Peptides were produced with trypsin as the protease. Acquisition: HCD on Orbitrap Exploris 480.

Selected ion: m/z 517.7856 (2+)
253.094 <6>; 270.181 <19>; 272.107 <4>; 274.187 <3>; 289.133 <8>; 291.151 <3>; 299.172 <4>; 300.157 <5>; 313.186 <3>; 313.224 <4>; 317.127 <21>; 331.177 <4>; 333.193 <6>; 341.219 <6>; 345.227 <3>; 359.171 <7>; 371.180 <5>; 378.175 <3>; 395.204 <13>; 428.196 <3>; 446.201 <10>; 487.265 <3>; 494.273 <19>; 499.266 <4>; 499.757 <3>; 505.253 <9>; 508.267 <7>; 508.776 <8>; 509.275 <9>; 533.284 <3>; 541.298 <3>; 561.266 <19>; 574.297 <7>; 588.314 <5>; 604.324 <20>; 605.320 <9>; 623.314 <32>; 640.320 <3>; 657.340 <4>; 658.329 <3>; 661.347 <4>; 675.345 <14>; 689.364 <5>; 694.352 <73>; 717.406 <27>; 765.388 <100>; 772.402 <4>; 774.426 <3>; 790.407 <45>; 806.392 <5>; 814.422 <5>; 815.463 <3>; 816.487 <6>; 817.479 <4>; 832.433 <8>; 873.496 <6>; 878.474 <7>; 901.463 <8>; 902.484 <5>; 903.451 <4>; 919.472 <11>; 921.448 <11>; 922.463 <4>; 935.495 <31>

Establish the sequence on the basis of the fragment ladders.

Precursor m/z 517.7856, charge 2+, neutral mass 1033.557 Da.

Starting from water plus a proton (19.018), the y series reads from the C-terminus:
y ion 395.204: +376.186 = a stretch of undetermined residues
y ion 494.273: +99.069 = V
y ion 623.314: +129.041 = E
y ion 694.352: +71.038 = A
y ion 765.388: +71.036 = A
y ion 878.474: +113.086 = L/I
y ion 935.495: +57.021 = G
How far from the last y ion to MH+? 99.07 = V

b series, N-terminal residue first, counted from a proton (1.007):
b ion 270.181: +269.174 = perhaps L/I + R (order unknown)
b ion 341.219: +71.038 = A
b ion 541.298: +200.079 = perhaps A + E (order unknown)

That gives VGLAAEV[gap 376.186]; these steps do not settle the rest. L = Leu or Ile.

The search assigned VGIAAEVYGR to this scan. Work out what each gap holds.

Gap 376.186 -> YGR (376.186)
The peptide's calculated mass is 1033.556 Da.

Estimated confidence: 99%
Identified fragments:
270.181 → b3
300.157 → int. AEV
313.186 → int. GIAA
313.224 → a4
341.219 → b4
378.175 → y3-NH3
395.204 → y3
494.273 → y4
508.776 → precursor-H2O++
509.275 → precursor-NH3++
541.298 → b6
623.314 → y5
694.352 → y6
765.388 → y7
878.474 → y8
935.495 → y9